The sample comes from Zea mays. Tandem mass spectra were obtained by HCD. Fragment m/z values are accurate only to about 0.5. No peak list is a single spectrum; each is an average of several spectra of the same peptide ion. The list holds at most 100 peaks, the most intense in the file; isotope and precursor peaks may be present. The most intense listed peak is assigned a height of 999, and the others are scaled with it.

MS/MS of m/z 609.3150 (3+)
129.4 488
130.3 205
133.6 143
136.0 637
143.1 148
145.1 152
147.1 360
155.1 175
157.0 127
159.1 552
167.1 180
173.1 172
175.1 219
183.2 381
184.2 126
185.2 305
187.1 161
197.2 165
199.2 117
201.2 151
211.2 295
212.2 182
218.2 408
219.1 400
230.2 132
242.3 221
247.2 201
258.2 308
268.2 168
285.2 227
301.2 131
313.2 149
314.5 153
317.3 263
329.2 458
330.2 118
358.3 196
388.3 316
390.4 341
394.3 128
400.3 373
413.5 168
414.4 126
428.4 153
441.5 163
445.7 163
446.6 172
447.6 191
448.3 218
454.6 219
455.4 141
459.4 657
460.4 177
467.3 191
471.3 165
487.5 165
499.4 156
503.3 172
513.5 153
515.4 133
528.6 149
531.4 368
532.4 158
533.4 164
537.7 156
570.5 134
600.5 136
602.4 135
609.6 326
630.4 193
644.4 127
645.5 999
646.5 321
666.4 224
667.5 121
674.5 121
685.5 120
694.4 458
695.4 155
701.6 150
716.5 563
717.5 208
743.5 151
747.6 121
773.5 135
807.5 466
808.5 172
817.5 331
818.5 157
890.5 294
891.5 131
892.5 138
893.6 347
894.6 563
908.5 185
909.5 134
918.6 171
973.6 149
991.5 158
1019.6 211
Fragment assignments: 136.0 [imm(Y)], 147.1 [y1], 159.1 [imm(W)], 201.2 [y2-NH3], 218.2 [y2], 247.2 [b2], 317.3 [y3], 388.3 [y4], 394.3 [b3], 459.4 [y5], 460.4 [y5 isotope], 503.3 [a4], 531.4 [b4], 532.4 [b4 isotope], 645.5 [y6], 646.5 [y6 isotope], 694.4 [b5], 695.4 [b5 isotope], 716.5 [y7], 717.5 [y7 isotope], 807.5 [b6], 808.5 [b6 isotope], 817.5 [y8], 818.5 [y8 isotope], 890.5 [b7-H2O], 891.5 [b7-H2O isotope], 908.5 [b7], 909.5 [b7 isotope], 918.6 [y9], 991.5 [b8-H2O], 1019.6 [y10]
Call: M[+15.9949]VFHYLTTTAWAAVAK
Confidence in the match: confident
Monoisotopic mass: 1824.9233 Da | Intensity explained: 41% | Backbone bonds with an ion: 14 of 15